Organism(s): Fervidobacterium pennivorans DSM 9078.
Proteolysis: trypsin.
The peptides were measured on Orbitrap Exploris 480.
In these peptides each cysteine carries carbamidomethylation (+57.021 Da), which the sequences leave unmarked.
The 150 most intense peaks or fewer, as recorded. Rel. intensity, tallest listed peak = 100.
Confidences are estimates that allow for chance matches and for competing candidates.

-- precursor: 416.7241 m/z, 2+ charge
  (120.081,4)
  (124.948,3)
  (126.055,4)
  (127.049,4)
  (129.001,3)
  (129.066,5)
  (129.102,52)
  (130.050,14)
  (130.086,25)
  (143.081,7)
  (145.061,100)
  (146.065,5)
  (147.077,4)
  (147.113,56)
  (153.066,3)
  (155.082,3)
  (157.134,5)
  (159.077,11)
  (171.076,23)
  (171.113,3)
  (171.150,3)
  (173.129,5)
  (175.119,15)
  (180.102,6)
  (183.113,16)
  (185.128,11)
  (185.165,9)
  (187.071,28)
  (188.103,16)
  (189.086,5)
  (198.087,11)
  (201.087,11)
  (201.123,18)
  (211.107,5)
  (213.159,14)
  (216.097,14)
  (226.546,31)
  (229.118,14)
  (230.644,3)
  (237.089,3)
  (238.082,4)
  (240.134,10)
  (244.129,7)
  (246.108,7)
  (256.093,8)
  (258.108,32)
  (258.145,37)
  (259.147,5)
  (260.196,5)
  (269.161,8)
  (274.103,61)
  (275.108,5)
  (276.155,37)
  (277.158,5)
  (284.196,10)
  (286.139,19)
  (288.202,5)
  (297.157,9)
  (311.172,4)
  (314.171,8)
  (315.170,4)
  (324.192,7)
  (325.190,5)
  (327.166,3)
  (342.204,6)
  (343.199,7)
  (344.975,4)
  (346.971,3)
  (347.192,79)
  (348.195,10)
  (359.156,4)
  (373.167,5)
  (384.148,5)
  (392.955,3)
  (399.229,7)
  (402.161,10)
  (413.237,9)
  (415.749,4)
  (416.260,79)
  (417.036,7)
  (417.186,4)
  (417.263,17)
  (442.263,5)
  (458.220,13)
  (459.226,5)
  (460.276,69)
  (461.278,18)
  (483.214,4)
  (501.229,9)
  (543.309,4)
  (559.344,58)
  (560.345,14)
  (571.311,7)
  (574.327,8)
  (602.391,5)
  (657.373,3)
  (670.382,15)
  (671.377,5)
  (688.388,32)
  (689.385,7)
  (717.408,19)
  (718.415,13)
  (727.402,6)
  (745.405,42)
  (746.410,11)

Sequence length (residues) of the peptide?
The peptide is 8 residues long.

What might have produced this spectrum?
SGEVLAEK (99%)

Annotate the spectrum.
127.05 (b2-H2O+), 129.10 (y1-H2O+), 130.09 (y1-NH3+), 145.06 (b2+), 146.07 (b2+ M+1), 147.11 (y1+), 157.13 (internal LA-CO), 159.08 (internal GE-CO), 185.13 (internal LA), 185.17 (internal VL-CO), 187.07 (internal GE), 201.09 (internal AE), 201.12 (internal EV-CO), 211.11 (internal EV-H2O), 213.16 (internal VL), 229.12 (internal EV), 230.64 (y4++), 246.11 (a3+), 256.09 (b3-H2O+), 258.15 (y2-H2O+), 259.15 (y2-H2O+ M+1), 274.10 (b3+), 275.11 (b3+ M+1), 276.16 (y2+), 277.16 (y2+ M+1), 284.20 (internal VLA), 286.14 (internal GEV), 314.17 (internal LAE), 324.19 (internal EVL-H2O), 342.20 (internal EVL), 347.19 (y3+), 348.20 (y3+ M+1), 373.17 (b4+), 413.24 (internal EVLA), 442.26 (y4-H2O+), 460.28 (y4+), 461.28 (y4+ M+1), 559.34 (y5+), 560.35 (y5+ M+1), 670.38 (y6-H2O+), 688.39 (y6+), 727.40 (y7-H2O+), 745.41 (y7+), 746.41 (y7+ M+1)

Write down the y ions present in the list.
y1, y2, y3, y4, y5, y6 and y7.

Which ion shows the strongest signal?
The ion b2+ gives the peak at m/z 145.061; it corresponds to the first 2 residues (SG), charge 1+.